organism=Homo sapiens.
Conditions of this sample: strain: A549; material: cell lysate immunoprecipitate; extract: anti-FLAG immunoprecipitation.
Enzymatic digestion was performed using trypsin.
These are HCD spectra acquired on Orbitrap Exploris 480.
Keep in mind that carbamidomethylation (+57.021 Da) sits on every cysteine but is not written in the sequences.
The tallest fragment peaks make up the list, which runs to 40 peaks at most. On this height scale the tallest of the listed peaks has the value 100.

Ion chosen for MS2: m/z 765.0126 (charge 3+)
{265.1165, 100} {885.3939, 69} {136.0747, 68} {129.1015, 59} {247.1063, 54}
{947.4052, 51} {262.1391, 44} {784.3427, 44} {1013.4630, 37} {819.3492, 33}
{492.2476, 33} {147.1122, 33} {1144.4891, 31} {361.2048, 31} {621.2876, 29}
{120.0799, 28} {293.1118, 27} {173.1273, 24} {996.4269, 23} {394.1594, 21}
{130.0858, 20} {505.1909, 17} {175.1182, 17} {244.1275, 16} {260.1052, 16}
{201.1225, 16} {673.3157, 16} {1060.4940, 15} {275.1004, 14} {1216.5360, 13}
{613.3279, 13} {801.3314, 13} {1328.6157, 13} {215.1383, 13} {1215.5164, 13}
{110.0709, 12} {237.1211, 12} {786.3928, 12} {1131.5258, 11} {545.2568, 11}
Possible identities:
1) EYSDDKVQLAMQTYEMVDK - 99%
Mods: none; Elemental formula: C98H153N23O36S2; Precursor error: -5.7 ppm; From protein: Inhibitor of growth protein 5 (ING5, Q8WYH8); Location: 77-95; Observed mass: 2292.016 Da; Stretches of unproven order: E1-Y2, S3-Q8
Peak identities: 129.1015 y1-H2O, 130.0858 y1-NH3, 136.0747 immonium Y, 147.1122 y1, 244.1275 y2-H2O, 260.1052 internal MQ, 262.1391 y2, 265.1165 a2, 275.1004 b2-H2O, 293.1118 b2, 361.2048 y3, 394.1594 internal TYE, 492.2476 y4, 621.2876 y5, 784.3427 y6, 819.3492 b7-H2O, 885.3939 y7, 947.4052 b8-H2O, 996.4269 y8-NH3, 1013.4630 y8, 1060.4940 b9-H2O, 1131.5258 b10-H2O, 1144.4891 y9, 1215.5164 y10, 1328.6157 y11